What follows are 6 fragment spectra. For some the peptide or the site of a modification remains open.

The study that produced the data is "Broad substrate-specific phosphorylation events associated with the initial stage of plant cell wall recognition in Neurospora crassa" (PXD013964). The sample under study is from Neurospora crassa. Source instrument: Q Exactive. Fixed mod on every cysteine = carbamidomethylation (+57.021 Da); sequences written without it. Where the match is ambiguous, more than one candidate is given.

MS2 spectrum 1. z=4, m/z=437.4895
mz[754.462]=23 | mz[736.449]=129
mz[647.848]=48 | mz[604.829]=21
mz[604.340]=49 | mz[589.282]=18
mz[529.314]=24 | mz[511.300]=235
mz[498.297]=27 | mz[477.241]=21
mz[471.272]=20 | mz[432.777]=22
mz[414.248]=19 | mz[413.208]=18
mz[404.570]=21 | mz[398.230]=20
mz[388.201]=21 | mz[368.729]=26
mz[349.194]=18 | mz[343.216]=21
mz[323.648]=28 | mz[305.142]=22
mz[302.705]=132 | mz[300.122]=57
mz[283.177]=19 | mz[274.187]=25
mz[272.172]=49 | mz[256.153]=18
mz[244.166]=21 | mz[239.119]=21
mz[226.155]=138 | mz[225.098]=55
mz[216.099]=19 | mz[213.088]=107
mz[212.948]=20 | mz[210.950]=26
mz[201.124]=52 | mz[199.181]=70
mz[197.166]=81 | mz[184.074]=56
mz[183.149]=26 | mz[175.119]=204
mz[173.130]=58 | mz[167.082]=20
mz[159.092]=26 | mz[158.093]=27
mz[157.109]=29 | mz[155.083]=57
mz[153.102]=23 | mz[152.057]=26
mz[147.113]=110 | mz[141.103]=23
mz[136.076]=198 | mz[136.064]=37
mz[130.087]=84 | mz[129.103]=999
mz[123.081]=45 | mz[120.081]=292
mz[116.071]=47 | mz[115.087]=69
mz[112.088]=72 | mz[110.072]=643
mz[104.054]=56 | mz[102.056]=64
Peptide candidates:
  KLLSPDMKPKPAS[+79.9663]VR	0.99
PTMs: phosphorylation on S13
Observed mass: 1745.929 Da
Fragment matches: y1 = 175.119 | y2 = 274.187 | y5(2+) = 305.142 | y1-H2O = 157.109 | y1-NH3 = 158.093 | y3-H3PO4 = 343.216 | y4-H3PO4 = 414.248 | y5-H3PO4 = 511.300 | y5-H3PO4(2+) = 256.153 | y7-H3PO4 = 736.449 | y7-H3PO4(2+) = 368.729 | y8-H3PO4(2+) = 432.777 | y9-H3PO4(2+) = 498.297 | y11-H3PO4(2+) = 604.340 | y12-H3PO4(2+) = 647.848 | imm M = 104.054 | imm R-NH3 = 112.088

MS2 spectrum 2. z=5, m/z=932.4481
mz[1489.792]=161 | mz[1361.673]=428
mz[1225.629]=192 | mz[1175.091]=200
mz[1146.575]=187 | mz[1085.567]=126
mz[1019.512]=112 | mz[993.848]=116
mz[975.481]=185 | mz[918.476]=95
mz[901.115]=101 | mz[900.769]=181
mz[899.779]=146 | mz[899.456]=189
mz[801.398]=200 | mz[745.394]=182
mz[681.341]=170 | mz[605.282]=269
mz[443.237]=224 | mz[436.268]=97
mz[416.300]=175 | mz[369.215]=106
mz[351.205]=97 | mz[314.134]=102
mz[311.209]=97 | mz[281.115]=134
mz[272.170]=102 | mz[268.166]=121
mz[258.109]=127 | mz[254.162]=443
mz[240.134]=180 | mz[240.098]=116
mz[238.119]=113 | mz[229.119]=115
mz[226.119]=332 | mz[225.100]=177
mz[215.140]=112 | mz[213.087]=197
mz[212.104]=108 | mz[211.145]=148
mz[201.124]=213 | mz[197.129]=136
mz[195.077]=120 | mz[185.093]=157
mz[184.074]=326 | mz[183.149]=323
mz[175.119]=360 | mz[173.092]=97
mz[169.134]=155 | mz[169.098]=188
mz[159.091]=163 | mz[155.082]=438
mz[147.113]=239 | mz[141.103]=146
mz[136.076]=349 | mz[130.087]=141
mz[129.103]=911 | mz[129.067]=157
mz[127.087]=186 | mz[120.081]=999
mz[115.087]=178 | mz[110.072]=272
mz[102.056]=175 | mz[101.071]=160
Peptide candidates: no confident match
Observed mass: 4657.204 Da

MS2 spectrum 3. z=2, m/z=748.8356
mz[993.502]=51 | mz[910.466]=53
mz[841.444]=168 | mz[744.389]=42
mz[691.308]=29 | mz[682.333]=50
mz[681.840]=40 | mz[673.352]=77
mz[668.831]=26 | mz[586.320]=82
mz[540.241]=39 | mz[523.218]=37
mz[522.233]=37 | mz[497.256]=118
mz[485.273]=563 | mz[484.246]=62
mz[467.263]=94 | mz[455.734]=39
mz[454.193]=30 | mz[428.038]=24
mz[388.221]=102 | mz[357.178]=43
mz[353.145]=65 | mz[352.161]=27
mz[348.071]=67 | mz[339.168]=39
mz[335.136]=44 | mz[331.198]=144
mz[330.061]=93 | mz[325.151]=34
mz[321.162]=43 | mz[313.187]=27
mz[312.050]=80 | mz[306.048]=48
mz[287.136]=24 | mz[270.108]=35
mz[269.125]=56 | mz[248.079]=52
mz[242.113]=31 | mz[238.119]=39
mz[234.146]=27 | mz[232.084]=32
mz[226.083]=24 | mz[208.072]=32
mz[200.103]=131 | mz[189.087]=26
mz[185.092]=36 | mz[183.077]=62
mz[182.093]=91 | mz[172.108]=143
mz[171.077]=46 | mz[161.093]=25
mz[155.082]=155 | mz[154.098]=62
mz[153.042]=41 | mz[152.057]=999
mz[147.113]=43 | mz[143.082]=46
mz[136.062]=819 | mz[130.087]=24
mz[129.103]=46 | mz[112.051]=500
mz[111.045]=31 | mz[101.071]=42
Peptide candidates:
  QASTTS[+79.9663]PASTPGPSK	0.95
PTMs: phosphorylation on S6
Observed mass: 1495.657 Da
Fragment matches: y1 = 147.113 | y2 = 234.146 | y3 = 331.198 | y4 = 388.221 | y5 = 485.273 | y6 = 586.320 | y7 = 673.352 | y8 = 744.389 | y9 = 841.444 | b2 = 200.103 | b3 = 287.136 | y1-H2O = 129.103 | y1-NH3 = 130.087 | y3-H2O = 313.187 | y5-H2O = 467.263 | y10-H3PO4 = 910.466 | y10-H3PO4(2+) = 455.734 | b2-H2O = 182.093 | b2-NH3 = 183.077 | b3-H2O = 269.125 | b3-NH3 = 270.108 | a1 = 101.071 | a2 = 172.108 | GPS internal = 242.113 | PGPS internal = 339.168 | PAST internal = 357.178

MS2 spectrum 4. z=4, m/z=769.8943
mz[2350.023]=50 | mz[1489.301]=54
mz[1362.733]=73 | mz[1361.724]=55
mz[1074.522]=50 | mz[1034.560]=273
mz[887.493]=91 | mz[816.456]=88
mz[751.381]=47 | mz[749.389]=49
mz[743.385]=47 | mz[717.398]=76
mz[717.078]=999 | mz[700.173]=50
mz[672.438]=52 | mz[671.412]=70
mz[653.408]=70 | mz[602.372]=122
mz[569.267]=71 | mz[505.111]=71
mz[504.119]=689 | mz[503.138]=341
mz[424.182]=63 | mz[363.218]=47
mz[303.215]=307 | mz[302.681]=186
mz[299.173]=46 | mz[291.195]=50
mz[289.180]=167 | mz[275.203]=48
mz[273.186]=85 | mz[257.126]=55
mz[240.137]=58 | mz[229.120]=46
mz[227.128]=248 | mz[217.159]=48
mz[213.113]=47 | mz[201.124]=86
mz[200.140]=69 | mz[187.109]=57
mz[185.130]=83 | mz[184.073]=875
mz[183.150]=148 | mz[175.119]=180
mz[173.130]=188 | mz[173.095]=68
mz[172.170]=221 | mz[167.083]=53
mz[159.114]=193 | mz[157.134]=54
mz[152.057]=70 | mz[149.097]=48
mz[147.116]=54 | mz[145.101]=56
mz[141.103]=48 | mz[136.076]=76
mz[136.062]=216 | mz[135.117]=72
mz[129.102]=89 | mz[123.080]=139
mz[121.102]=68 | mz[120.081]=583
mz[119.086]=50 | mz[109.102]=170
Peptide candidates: unassigned
Observed mass: 3075.548 Da

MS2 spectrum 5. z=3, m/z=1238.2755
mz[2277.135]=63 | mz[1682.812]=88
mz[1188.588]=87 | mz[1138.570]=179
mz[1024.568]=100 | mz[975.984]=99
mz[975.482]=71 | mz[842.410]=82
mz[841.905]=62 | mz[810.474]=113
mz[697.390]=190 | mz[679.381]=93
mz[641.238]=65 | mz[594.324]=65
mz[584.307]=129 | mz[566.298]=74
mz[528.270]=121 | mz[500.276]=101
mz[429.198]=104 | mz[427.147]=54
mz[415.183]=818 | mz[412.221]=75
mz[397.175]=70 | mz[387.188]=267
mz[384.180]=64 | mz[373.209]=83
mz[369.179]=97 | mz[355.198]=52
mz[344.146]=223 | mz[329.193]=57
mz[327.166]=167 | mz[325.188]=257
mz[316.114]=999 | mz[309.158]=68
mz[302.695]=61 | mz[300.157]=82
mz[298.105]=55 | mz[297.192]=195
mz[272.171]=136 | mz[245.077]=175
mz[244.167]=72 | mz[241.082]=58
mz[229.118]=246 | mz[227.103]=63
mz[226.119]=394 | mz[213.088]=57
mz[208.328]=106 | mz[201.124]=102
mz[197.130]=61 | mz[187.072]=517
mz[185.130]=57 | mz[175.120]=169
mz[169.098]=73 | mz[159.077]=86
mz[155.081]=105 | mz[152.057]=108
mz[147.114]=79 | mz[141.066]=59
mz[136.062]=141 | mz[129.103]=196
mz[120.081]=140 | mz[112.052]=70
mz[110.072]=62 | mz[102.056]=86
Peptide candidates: unknown
Observed mass: 3711.805 Da

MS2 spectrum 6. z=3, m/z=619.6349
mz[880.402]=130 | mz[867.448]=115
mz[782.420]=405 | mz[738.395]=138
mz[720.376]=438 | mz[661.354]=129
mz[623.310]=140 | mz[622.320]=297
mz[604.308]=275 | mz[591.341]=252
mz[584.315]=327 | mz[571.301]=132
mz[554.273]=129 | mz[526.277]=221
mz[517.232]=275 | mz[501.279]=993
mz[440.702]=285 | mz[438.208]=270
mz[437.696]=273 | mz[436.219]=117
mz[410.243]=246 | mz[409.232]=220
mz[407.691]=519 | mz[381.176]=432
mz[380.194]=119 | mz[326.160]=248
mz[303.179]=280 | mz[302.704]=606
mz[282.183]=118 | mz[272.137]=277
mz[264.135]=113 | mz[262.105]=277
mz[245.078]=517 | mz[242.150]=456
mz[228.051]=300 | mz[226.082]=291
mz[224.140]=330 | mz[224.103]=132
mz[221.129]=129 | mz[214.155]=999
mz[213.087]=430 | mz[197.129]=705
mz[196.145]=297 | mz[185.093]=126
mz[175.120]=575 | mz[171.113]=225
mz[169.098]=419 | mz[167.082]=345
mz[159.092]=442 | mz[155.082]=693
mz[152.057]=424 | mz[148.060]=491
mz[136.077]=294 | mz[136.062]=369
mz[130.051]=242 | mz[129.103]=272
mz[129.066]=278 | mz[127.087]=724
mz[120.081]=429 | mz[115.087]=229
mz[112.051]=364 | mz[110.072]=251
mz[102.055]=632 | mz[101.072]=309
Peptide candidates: unidentified
Observed mass: 1855.883 Da